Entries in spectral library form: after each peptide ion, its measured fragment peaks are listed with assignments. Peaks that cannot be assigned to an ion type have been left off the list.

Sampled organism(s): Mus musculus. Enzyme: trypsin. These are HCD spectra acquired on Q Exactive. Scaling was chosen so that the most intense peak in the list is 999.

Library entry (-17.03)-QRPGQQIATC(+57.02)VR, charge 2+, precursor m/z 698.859
	112.087  216 = immonium R-NH3
	158.092  161 = y1-NH3
	175.119  822 = y1
	240.144  224 = a2
	268.140  999 = b2
	606.301  214 = y5
	719.383  296 = y6
	791.414  183 = b7
	847.444  195 = y7
	862.452  196 = b8
	1129.581  963 = y10
Certainty: confident, 99%

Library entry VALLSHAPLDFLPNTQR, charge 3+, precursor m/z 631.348
	143.117  67 = a2
	171.112  85 = b2
	173.128  24 = int LS-CO
	175.118  78 = y1
	201.123  62 = int LS
	211.144  28 = int PL
	212.102  33 = int PN
	216.099  30 = int NT
	225.099  29 = int SH
	230.112  46 = int TQ
	284.195  35 = b3
	296.135  41 = int SHA
	299.650  30 = y5-NH3++
	308.164  149 = y5++
	326.169  28 = int PLD
	404.226  50 = y3
	484.309  25 = b5
	518.267  77 = y4
	598.293  66 = y5-NH3
	615.319  999 = y5
	621.372  55 = b6
	664.411  44 = a7
	692.406  149 = b7
	728.403  36 = y6
	875.478  61 = y7
	902.546  28 = b9
	990.497  40 = y8
	1017.572  223 = b10
	1164.636  141 = b11
	1200.627  121 = y10
	1271.676  33 = y11
Certainty: confident, 99%

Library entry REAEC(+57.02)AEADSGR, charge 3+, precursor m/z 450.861
	102.055  356 = immonium E
	112.087  64 = immonium R-NH3
	133.043  364 = immonium C(cam)
	145.060  15 = int SG
	157.108  33 = y1-H2O
	158.092  165 = y1-NH3
	159.076  26 = int AD-CO
	173.092  73 = int EA-CO
	175.071  25 = int DS-CO
	175.118  198 = y1
	183.076  57 = int EA-H2O
	187.071  37 = int AD
	201.086  121 = int EA
	203.066  19 = int DS
	204.080  35 = int C(+57.02)A-CO
	215.113  74 = y2-NH3
	217.603  12 = y4++
	232.074  21 = int C(+57.02)A
	232.140  99 = y2
	243.618  49 = b4++
	244.117  18 = y5-H2O++
	269.124  58 = b2-NH3
	286.150  80 = b2
	290.080  21 = int EC(+57.02)
	301.161  23 = y3-H2O
	302.145  81 = y3-NH3
	319.172  999 = y3
	323.634  40 = b5++
	329.192  70 = a3
	339.177  25 = b3-H2O
	340.160  13 = b3-NH3
	357.187  254 = b3
	361.116  28 = int AEC(+57.02)
	416.188  47 = y4-H2O
	417.170  49 = y4-NH3
	434.199  494 = y4
	458.235  168 = a4
	468.219  14 = b4-H2O
	469.202  23 = b4-NH3
	486.230  717 = b4
	505.235  790 = y5
	616.267  231 = y6-H2O
	618.265  170 = a5
	628.250  25 = b5-H2O
	629.234  31 = b5-NH3
	634.278  450 = y6
	646.260  467 = b5
	687.305  21 = y7-H2O
	689.302  335 = a6
	699.284  17 = b6-H2O
	705.315  144 = y7
	717.297  321 = b6
	818.344  73 = a7
	846.339  135 = b7
Certainty: confident, 99%